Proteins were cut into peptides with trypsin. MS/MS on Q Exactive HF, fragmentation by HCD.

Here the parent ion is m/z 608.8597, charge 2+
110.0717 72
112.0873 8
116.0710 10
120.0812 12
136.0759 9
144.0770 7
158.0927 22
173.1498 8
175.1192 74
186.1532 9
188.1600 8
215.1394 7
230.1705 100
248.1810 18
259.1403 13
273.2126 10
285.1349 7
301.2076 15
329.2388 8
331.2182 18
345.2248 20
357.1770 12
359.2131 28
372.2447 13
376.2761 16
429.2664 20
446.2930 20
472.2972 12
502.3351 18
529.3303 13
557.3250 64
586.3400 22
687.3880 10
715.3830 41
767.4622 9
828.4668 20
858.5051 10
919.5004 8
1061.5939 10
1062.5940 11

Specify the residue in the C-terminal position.
Arginine, R.

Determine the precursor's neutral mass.
It comes to 1215.705 Da, via (m/z − 1.00728) × 2.

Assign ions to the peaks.
y1 175.1192
y4 502.3351
y7 858.5051
b1 359.2131
b2 472.2972
b3 586.3400
b4 715.3830
b5 828.4668
y1-NH3 158.0927
y2-NH3 259.1403
a1 331.2182
a4 687.3880
int(LNE) 357.1770
immonium R-NH3 112.0873
cleaved tag 230.1705

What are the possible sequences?
[+229.1629]-ELNELLTR
Certainty: very high

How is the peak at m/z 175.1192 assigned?
Identity of m/z 175.1192: y1 - the last residue (R), charge 1+.